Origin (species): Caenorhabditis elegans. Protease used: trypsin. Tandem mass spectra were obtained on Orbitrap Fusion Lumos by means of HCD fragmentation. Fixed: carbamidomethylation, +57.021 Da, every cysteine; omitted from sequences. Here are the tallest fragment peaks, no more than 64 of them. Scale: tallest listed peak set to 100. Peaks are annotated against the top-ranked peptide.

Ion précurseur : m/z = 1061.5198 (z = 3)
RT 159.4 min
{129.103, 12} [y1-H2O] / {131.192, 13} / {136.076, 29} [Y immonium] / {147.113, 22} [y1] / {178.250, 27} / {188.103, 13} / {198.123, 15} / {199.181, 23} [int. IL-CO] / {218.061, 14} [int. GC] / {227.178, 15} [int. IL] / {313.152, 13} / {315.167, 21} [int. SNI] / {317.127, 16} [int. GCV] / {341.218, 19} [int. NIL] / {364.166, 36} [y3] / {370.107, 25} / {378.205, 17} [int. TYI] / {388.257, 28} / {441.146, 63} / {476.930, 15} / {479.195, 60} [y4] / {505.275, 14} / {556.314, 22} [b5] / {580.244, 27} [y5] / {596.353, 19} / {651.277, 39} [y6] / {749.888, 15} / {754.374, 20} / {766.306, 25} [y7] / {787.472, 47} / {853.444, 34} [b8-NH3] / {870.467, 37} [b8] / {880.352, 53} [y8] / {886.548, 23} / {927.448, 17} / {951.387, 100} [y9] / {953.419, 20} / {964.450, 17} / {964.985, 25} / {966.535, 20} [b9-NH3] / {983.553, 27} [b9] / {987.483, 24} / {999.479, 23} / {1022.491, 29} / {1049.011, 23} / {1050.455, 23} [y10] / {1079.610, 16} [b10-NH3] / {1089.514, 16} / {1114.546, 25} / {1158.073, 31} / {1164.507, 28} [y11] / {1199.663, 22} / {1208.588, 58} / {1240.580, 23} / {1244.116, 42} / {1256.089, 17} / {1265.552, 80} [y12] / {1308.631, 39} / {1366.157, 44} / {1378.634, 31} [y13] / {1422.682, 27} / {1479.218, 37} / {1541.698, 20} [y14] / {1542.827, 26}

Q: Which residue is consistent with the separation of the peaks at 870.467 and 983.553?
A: Spacing 113.086 -> leucine or isoleucine (L/I), residue mass 113.084.

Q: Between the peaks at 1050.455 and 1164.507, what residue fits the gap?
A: Delta = 114.052; match: asparagine (N) (residue mass 114.043).

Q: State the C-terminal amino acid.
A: K, that is, lysine.

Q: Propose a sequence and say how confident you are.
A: VLNTQSNILIGCVQTYITNVANDATN[Deamidated]GCK, very high, 99%